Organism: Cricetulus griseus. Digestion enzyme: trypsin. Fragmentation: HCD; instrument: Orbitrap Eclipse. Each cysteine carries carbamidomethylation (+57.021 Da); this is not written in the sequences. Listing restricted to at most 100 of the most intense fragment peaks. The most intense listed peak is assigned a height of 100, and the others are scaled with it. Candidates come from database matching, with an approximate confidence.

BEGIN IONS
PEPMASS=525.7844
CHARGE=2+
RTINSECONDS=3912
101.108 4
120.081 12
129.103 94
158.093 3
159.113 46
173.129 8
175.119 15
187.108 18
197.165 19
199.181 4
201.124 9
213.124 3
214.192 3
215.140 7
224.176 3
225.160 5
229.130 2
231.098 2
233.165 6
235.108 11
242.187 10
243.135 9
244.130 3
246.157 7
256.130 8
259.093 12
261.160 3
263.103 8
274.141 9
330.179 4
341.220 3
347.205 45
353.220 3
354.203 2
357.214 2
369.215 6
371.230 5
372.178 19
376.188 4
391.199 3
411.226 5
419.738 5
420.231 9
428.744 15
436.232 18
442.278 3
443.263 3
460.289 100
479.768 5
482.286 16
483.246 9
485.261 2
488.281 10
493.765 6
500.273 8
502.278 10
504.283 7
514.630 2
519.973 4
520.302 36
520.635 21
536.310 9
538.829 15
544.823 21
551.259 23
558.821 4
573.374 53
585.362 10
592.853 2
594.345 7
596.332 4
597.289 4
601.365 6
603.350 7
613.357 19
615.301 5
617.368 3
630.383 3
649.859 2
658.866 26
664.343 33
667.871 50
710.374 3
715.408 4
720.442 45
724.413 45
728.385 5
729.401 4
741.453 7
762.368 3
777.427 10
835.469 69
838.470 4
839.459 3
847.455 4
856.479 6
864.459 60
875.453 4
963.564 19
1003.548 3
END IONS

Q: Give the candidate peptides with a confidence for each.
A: SVSLLDGGFR
Certainty: very high, 99%
Alternative assignments: n/a

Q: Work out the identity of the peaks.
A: 120.08 is immonium F, 158.09 is y1-NH3, 159.11 is a2, 175.12 is y1, 187.11 is b2, 256.13 is b3-H2O, 274.14 is b3, 369.22 is b4-H2O, 436.23 is y4, 551.26 is y5, 664.34 is y6, 777.43 is y7, 864.46 is y8
Likely co-fragmented peptide: KIEEIKDFLLTAR/3 at m/z 525.98, with 242.19 is b2, 246.16 is y2, 347.21 is y3, 371.23 is b3, 460.29 is y4, 500.27 is b4, 573.37 is y5, 613.36 is b5, 720.44 is y6, 741.45 is b6, 835.47 is y7, 856.48 is b7, 963.56 is y8, 1003.55 is b8